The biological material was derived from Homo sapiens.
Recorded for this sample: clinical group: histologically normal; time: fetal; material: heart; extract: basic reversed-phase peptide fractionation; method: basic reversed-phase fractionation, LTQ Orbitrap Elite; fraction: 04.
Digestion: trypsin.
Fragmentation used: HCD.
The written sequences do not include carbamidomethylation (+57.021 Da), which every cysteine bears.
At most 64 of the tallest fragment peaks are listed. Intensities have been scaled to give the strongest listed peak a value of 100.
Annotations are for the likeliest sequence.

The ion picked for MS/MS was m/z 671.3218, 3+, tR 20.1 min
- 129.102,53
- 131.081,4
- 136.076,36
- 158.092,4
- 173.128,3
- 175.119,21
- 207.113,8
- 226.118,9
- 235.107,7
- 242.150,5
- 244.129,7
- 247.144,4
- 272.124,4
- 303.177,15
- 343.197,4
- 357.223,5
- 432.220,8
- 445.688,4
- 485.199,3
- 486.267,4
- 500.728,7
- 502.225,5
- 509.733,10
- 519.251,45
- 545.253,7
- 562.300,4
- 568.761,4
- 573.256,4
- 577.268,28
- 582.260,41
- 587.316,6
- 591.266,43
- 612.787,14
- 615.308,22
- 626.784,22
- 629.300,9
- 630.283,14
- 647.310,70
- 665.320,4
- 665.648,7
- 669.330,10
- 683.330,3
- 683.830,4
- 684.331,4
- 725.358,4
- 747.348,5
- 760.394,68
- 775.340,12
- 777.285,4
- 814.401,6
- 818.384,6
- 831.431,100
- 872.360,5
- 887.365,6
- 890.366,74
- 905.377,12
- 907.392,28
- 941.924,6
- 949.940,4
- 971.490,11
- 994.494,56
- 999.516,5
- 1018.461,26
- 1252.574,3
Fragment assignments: immonium Y = 136.076; y1-NH3+ = 158.092; a2+ = 173.128; y1+ = 175.119; internal YA-CO = 207.113; internal YA = 235.107; internal LQ = 242.150; internal DK = 244.129; y2+ = 303.177; b3+ = 357.223; y3+ = 432.220; b7++ = 445.688; b4+ = 486.267; b8-H2O++ = 500.728; y4-NH3+ = 502.225; b8++ = 509.733; y4+ = 519.251; b9-H2O++ = 582.260; a5+ = 587.316; b9++ = 591.266; b5+ = 615.308; b10++ = 626.784; y5-H2O+ = 629.300; y5-NH3+ = 630.283; y5+ = 647.310; precursor-H2O+++ = 665.320; precursor-NH3+++ = 665.648; b11++ = 683.330; b11++ M+1 = 683.830; b11++ M+2 = 684.331; a6+ = 747.348; y6+ = 760.394; b6+ = 775.340; y7-NH3+ = 814.401; y7+ = 831.431; b7-H2O+ = 872.360; b7+ = 890.366; y15++ = 949.940; y8+ = 994.494; b8+ = 1018.461
First choice: ISREECDKYALQSQ[Deamidated]QR
Assignment confidence: 0.90
Competing matches: ISREECDKYALQSQQ[Deamidated]R (0.10)
Same sequence; the site is what is uncertain.
Molecular formula: C82H134N26O31S
Error: +0.3 ppm